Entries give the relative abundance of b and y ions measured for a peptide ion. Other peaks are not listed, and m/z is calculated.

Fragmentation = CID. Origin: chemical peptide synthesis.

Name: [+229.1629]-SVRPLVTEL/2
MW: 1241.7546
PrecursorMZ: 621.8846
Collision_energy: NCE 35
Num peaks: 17
317.202 3 b1
362.192 2 y3
391.758 5 b5++
416.271 4 b2
441.292 5 b6++
461.261 3 y4
491.816 11 b7++
556.337 100 b8++
572.372 12 b3
574.345 2 y5
671.397 6 y6
782.509 3 b5
827.499 3 y7
881.577 10 b6
926.567 4 y8
982.625 5 b7
1111.667 2 b8

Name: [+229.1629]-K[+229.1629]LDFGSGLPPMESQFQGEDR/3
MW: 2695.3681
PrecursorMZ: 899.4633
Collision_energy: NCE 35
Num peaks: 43
290.146 1 y2
408.273 17 b3++
476.210 2 y4
481.807 2 b4++
510.318 3 b5++
553.834 5 b6++
582.345 35 b7++
587.428 3 b1
604.269 2 y5
638.887 41 b8++
662.285 8 y11++
687.413 7 b9++
700.512 2 b2
710.812 100 y12++
735.940 2 b10++
751.337 5 y6
767.354 2 y13++
795.865 2 y14++
801.460 3 b11++
815.539 5 b3
839.380 2 y15++
865.981 8 b12++
867.891 13 y16++
879.396 8 y7
962.608 2 b4
966.428 9 y8
973.526 1 b14++
998.939 2 y18++
1019.629 3 b5
1047.061 3 b15++
1055.481 1 y19++
1095.470 5 y9
1106.661 2 b6
1111.090 2 b16++
1139.601 1 b17++
1163.682 6 b7
1204.122 2 b18++
1226.511 4 y10
1261.635 6 b19++
1276.767 43 b8
1323.563 12 y11
1420.616 30 y12
1881.844 2 y17

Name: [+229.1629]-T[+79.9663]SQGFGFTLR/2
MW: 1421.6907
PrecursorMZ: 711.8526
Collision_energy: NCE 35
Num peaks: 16
288.203 2 y2
389.251 2 y3
411.184 9 b1
498.216 1 b2
536.319 2 y4
593.341 6 y5
626.275 11 b3
683.296 100 b4
740.409 4 y6
797.430 10 y7
830.365 4 b5
887.386 2 b6
925.489 4 y8
1012.521 23 y9
1034.455 3 b7
1248.586 2 b9

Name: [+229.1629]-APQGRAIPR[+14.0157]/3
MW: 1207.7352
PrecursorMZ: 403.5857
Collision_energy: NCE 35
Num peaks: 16
189.135 13 y1
200.139 1 y3++
286.187 27 y2
301.207 27 b1
313.708 2 y5++
342.219 6 y6++
370.224 36 b5++
398.260 29 b2
399.271 2 y3
406.248 2 y7++
454.775 19 y8++
462.285 54 b7++
470.309 36 y4
510.811 11 b8++
526.319 100 b3
583.340 6 b4

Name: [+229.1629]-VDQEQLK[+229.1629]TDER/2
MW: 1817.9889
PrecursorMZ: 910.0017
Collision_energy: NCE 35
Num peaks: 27
304.162 43 y2
329.239 5 b1
419.188 1 y3
444.266 38 b2
520.236 5 y4
559.822 1 y7++
572.324 7 b3
624.343 2 y8++
650.387 5 b7++
688.373 47 y9++
700.911 2 b8++
701.367 16 b4
745.886 7 y10++
758.425 24 b9++
822.946 17 b10++
829.425 9 b5
877.494 24 y5
942.509 7 b6
990.578 8 y6
1118.637 12 y7
1247.679 5 y8
1299.767 10 b7
1375.738 27 y9
1400.815 3 b8
1490.765 9 y10
1515.842 100 b9
1644.885 12 b10

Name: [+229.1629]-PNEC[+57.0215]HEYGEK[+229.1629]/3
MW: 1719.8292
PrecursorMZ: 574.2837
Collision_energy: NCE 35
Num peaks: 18
376.276 18 y1
434.203 25 b5++
441.266 6 b2
496.256 8 y6++
498.724 100 b6++
505.318 8 y2
562.340 47 y3
580.256 5 b7++
608.766 12 b8++
640.793 2 y8++
673.288 10 b9++
697.814 1 y9++
725.403 56 y4
730.339 20 b4
854.446 14 y5
867.398 7 b5
991.505 2 y6
996.441 1 b6

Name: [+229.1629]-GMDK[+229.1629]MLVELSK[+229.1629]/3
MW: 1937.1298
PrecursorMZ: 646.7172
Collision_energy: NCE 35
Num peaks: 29
287.192 2 b1
288.700 1 y3++
376.276 26 y1
402.755 1 y5++
418.232 3 b2
445.762 12 b4++
459.297 2 y6++
463.308 29 y2
511.282 40 b5++
524.817 4 y7++
533.259 58 b3
567.824 80 b6++
576.392 36 y3
617.359 80 b7++
681.880 80 b8++
703.446 83 y8++
705.434 41 y4
738.422 27 b9++
760.960 7 y9++
781.938 12 b10++
804.503 32 y5
826.480 9 y10++
890.517 100 b4
917.587 11 y6
1021.557 1 b5
1048.627 5 y7
1134.642 8 b6
1233.710 2 b7
1362.753 2 b8

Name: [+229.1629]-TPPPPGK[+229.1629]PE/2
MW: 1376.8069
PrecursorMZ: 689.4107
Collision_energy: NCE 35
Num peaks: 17
245.113 1 y2
330.200 2 y4++
331.218 27 b1
378.726 5 y5++
427.253 27 y6++
428.271 7 b2
475.779 17 y7++
524.305 100 y8++
525.323 2 b3
567.358 13 b7++
602.371 1 y3
615.884 2 b8++
659.393 3 y4
756.445 5 y5
853.498 17 y6
950.551 9 y7
1047.604 55 y8

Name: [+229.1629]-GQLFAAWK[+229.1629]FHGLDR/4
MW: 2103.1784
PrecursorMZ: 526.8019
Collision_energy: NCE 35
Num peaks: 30
175.119 11 y1
230.629 9 y4++
287.192 3 b1
290.146 2 y2
299.159 6 y5++
367.884 3 y7+++
372.693 5 y6++
403.230 3 y3
415.250 56 b2
429.910 24 y8+++
453.589 74 y9+++
460.251 42 y4
477.268 27 y10+++
548.985 14 b10+++
551.322 41 y7++
563.986 6 y12+++
567.992 6 b11+++
597.310 23 y5
605.687 2 b12+++
606.672 6 y13+++
644.362 100 y8++
675.403 29 b4
679.880 83 y9++
680.911 59 b8++
715.399 98 y10++
744.379 20 y6
746.440 24 b5
754.445 35 b9++
788.933 21 y11++
817.477 20 b6

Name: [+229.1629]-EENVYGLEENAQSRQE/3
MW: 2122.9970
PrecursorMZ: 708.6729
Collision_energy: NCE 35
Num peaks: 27
276.119 5 y2
359.678 1 y6++
416.699 2 y7++
432.220 11 y3
481.220 2 y8++
488.255 2 b2
519.252 26 y4
545.742 2 y9++
602.298 7 b3
630.794 6 y11++
647.311 30 y5
701.367 8 b4
718.348 6 y6
761.860 2 y13++
818.882 4 y14++
832.391 6 y7
864.430 14 b5
883.403 2 y15++
921.452 16 b6
924.950 100 b14++
961.433 7 y8
988.979 36 b15++
1034.536 14 b7
1090.476 2 y9
1163.578 6 b8
1260.582 4 y11
1292.621 1 b9

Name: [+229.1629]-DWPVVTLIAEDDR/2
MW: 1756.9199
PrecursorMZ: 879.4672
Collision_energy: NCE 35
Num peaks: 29
290.146 23 y2
345.197 56 b1
359.672 1 y6++
405.173 8 y3
416.214 1 y7++
466.738 1 y8++
516.272 2 y9++
531.276 44 b2
534.215 3 y4
605.253 11 y5
614.333 7 y11++
628.329 9 b3
707.372 12 y12++
718.337 9 y6
727.398 26 b4
826.466 33 b5
831.421 18 y7
927.514 22 b6
932.468 22 y8
1031.537 18 y9
1040.598 20 b7
1130.605 12 y10
1153.682 23 b8
1224.719 11 b9
1227.658 100 y11
1353.762 10 b10
1413.737 41 y12
1468.788 30 b11
1583.815 21 b12